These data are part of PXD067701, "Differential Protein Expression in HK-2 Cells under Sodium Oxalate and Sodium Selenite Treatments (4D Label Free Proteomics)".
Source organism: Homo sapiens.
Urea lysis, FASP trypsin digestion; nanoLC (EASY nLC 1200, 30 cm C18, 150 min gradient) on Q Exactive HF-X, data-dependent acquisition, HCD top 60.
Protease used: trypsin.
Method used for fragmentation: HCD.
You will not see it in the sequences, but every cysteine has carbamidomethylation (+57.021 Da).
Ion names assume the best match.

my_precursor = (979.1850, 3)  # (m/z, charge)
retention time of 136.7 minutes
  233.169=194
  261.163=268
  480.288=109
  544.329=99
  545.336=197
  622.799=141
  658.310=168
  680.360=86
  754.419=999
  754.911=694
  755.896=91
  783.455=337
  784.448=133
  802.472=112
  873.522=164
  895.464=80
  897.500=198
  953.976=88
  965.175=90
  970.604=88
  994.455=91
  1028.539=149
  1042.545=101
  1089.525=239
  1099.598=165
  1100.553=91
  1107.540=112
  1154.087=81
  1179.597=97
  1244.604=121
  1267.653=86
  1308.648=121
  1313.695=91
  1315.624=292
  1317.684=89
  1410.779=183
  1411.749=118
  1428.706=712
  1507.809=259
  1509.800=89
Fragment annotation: 783.46 (y7), 897.50 (y8), 1028.54 (y9), 1099.60 (y10), 1313.70 (y12), 1410.78 (y13), 1507.81 (y14), 754.42 (y14^2+), 994.46 (b8), 1107.54 (b9), 1244.60 (b10), 622.80 (b10^2+), 1315.62 (b11), 658.31 (b11^2+), 1428.71 (b12), 1089.53 (b9-H2O), 480.29 (int PPTLA)
ID: CITELEQ[Ammonia-loss]HLHAIPPTLAMNPQAQALR
Confidence: 35%
Next best: none
Measured neutral mass: 2934.533 Da